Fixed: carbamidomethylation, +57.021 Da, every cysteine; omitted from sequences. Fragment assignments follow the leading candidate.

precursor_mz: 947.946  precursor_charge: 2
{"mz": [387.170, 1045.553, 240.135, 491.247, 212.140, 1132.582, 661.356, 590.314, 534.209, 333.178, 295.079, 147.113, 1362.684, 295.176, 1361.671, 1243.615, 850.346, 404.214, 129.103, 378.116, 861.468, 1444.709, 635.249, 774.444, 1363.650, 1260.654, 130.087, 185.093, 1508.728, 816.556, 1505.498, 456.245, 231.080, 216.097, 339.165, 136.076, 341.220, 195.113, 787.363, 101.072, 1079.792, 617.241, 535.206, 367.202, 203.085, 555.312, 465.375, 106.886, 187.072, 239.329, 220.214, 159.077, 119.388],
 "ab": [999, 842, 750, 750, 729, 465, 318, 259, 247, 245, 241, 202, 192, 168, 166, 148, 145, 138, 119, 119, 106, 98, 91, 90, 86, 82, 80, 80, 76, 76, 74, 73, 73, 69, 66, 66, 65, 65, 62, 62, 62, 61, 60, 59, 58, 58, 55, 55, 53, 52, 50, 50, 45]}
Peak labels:
Imm-Q	101.07
y1-18	129.10
y1-17	130.09
y1	147.11
SA internal	159.08
SP internal	185.09
GE internal	187.07
QS internal	216.10
y3	333.18
b3	387.17
y4	404.21
PSSLA internal	456.25
y5	491.25
b4	534.21
PSSLAV internal	555.31
y6	590.31
b5-18	617.24
b5	635.25
y7	661.36
y8	774.44
b7	850.35
y9	861.47
y11	1045.55
y12	1132.58
y13-17	1243.62
y13	1260.65
y15	1508.73
Match: (fo)-NIMM(ox)TQSPSSLAVSAGEK, 0.85
Modifications: formylation on the N-terminus and oxidation on M4
Chemical formula: C77H131N21O30S2
Monoisotopic mass: 1893.8812 Da
Backbone bonds with an ion: 13 of 17
Neutral mass: 1893.877 Da
Stretches of unproven order: N1-M3, P8-S9, G16-E17

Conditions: Digestion: trypsin. The measurements used Q Exactive HF as the mass spectrometer and HCD for fragmentation.